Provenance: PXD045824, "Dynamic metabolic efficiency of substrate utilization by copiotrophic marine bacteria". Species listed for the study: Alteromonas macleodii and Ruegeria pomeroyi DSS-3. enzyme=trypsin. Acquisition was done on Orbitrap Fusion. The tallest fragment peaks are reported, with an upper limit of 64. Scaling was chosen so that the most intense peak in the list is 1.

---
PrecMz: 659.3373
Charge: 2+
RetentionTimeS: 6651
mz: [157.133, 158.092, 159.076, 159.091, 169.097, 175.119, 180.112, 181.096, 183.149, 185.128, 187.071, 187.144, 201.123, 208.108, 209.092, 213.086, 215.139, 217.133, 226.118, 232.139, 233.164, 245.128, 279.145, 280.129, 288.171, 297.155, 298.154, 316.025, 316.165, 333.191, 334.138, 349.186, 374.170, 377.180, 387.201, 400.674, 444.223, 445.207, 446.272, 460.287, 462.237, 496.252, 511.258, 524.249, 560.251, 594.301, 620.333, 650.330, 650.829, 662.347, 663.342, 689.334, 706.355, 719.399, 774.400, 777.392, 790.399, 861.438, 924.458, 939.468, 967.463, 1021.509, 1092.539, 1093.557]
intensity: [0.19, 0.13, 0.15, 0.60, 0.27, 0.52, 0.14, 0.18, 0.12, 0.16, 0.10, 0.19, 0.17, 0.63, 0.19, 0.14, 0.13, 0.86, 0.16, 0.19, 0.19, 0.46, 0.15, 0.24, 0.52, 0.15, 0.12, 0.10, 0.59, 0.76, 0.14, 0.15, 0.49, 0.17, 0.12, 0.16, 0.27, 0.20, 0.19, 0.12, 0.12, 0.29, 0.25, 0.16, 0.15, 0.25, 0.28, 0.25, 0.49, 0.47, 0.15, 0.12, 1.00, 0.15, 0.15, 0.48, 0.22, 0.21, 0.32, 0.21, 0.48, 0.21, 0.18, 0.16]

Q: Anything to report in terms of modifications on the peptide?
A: Modifications to report: none.

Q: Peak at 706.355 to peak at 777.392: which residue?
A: The interval measures 71.037 and matches alanine (A), residue mass 71.037.

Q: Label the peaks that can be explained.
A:
ion	m/z
y2	333.191
y3	462.237
y5	706.355
y6	777.392
y7	924.458
y8	1021.509
y8^2	511.258
y9	1092.539
b2	226.118
b3	297.155
y2-NH3	316.165
y3-H2O	444.223
y3-NH3	445.207
y5-NH3	689.334
b2-H2O	208.108
b2-NH3	209.092
b3-H2O	279.145
b3-NH3	280.129
b4-NH3	377.180
b5-NH3	524.249
b6-H2O	594.301
b9-H2O	967.463
p-H2O^2	650.330
internal PA	169.097
internal PF-CO	217.133
internal PF	245.128
internal PFE	374.170
internal APFA	387.201
internal PFEW	560.251
imm W	159.091

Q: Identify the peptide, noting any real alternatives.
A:
- QPAPFAPFEWK [99%]

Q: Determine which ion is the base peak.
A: Ion: y5. m/z: 706.355. Corresponds to the last 5 residues (PFEWK), charge 1+.